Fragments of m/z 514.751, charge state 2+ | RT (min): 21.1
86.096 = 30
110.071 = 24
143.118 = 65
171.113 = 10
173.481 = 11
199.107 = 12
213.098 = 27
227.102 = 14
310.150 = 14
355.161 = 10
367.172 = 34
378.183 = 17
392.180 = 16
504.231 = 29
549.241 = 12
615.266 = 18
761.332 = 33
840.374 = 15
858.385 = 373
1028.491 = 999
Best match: GLPEQHGPHG [99%]
Modified residues: none; Chemical formula: C44H65N15O14; Share of listed intensity explained: 96%; Bonds covered: 6 of 9; Protein: Zinc finger protein ZIC 2 (ZIC2, O95409); Location: 161-170; Neutral mass: 1027.487 Da
Identified fragments: 86.096 -> immonium L/I; 110.071 -> immonium H; 143.118 -> a2; 171.113 -> b2; 213.098 -> y2; 310.150 -> y3; 355.161 -> PEQ internal; 367.172 -> y4; 504.231 -> y5; 549.241 -> PEQHG internal; 615.266 -> y6-NH3; 761.332 -> y7; 840.374 -> y8-H2O; 858.385 -> y8; 1028.491 -> precursor

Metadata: Sample source (organism): Homo sapiens. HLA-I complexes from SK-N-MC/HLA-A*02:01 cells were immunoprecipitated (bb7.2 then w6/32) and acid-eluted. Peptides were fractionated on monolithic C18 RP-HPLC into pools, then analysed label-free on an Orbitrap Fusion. The sample: run type: fraction series; strain: SK-N-MC expressing HLA-A*02:01; material: cells; health: Ewing sarcoma; treatment: untreated; extract: HLA class I peptides (bb7.2 immunoprecipitation); fraction: 8. These peptides were analyzed without prior protease digestion. Acquired on Orbitrap Fusion.